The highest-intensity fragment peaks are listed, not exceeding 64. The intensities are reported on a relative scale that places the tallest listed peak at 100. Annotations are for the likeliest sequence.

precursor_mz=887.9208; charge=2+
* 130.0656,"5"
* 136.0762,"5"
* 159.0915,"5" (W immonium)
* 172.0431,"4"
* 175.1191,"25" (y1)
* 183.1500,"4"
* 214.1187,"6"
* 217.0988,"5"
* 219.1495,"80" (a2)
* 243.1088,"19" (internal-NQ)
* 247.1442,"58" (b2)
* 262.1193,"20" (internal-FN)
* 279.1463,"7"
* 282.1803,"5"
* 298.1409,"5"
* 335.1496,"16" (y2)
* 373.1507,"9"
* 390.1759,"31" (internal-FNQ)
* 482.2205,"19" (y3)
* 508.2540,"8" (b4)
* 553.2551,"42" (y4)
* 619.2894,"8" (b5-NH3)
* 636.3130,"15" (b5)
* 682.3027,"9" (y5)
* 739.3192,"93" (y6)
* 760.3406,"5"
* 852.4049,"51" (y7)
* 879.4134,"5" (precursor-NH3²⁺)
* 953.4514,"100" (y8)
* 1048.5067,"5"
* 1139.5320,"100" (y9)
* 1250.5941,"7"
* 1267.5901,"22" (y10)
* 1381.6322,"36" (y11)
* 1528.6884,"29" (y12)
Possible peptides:
  FVFNQWTLGEAFC[Carbamidomethyl]R (confident, 99%)
Chemical formula: C83H115N21O21S; Matched intensity: 92%; Bonds covered: 12 of 13; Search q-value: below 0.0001; Species: Paracoccus denitrificans

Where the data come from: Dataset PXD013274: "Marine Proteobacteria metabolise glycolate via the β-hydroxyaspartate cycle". The sample was sourced from Paracoccus denitrificans PD1222. Sample details: strain: PD1222; material: cells; time: mid-exponential phase; extract: SDS lysate, tryptic peptides (SP3). Digested with trypsin. What were the spectra measured on? Q Exactive.